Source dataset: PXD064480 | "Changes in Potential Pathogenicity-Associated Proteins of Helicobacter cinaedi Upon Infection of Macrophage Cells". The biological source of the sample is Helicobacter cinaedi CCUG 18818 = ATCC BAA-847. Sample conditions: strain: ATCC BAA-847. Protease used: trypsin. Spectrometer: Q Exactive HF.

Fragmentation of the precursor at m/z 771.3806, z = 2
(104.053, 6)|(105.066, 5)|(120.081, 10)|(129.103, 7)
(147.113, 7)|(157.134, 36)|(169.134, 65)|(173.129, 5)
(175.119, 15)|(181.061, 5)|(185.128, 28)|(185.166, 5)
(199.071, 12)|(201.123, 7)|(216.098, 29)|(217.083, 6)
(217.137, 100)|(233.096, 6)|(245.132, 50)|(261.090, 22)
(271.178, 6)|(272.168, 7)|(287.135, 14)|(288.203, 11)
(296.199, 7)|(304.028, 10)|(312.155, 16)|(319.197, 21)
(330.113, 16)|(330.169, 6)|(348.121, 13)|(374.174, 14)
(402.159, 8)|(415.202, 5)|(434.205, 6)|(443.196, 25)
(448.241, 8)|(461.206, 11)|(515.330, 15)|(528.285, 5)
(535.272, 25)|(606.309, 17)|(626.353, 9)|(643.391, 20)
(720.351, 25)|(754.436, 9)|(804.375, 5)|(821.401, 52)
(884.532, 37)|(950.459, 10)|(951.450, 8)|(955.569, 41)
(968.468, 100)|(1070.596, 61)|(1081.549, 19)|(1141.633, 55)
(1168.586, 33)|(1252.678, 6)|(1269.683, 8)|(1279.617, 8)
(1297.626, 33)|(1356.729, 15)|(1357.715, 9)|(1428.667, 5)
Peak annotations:
a2: 217.137
y9: 968.468
y8: 821.401
b2: 245.132
y12: 1297.626
y11: 1168.586
internal TN: 216.098
y7: 720.351
y5: 535.272
b4-H2O: 443.196
internal ME: 261.090
y3: 319.197
y10: 1081.549
y6: 606.309
internal ESI-H2O: 312.155
internal MES-H2O: 330.113
b3: 374.174
internal TNA: 287.135
internal MES: 348.121
internal ES-H2O: 199.071
b4: 461.206
F immonium: 120.081
y9-H2O: 950.459
y12-H2O: 1279.617
y4: 448.241
y9-NH3: 951.450
internal NASE: 402.159
y1: 147.113
y1-H2O: 129.103
y2-NH3: 201.123
internal ES: 217.083
internal FTNA: 434.205
M immonium: 104.053
internal ESI: 330.169
internal ME-CO: 233.096
y8-NH3: 804.375
y13: 1428.667
Proposed peptides:
1. IMESIFTNASETAK (secure)
Modified residues: none
Formula: C66H108N16O24S
Calculated monoisotopic mass: 1540.7443 Da
Mass error: +1.5 ppm
Share of listed intensity explained: 60%
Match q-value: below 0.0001
Protein: Glutamate dehydrogenase (gdhA, A0AAI8MPV1)
Position in protein: 407-420
Taxon: Helicobacter cinaedi